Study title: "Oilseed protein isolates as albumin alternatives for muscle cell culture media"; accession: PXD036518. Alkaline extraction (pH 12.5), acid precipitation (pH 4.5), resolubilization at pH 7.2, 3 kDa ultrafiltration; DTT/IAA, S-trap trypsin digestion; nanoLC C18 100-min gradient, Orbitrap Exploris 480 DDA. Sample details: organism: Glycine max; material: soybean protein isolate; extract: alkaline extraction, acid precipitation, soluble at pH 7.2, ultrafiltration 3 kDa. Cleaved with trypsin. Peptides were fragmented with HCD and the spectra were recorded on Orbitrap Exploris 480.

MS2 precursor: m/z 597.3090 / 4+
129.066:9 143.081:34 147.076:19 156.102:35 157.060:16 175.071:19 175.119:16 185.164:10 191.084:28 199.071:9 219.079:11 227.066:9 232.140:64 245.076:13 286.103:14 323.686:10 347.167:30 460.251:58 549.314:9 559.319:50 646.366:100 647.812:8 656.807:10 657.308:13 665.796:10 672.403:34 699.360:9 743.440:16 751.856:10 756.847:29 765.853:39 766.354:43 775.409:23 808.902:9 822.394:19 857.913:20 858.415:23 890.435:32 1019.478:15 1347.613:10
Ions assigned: y(1) 175.119, y(2) 232.140, y(3) 347.167, y(4) 460.251, y(5) 559.319, y(6) 672.403, y(7) 743.440, b(2) 219.079, b(12)++ 665.796, b(13)++ 765.853, b(14)++ 822.394, b(15)++ 857.913, b(13)-H2O++ 756.847, a(2) 191.084, b(13)++ isotope 766.354, b(15)++ isotope 858.415
ID: SMSTIHYNSHATK(lac)IALVIDGR
How sure: 75%
Runners-up: -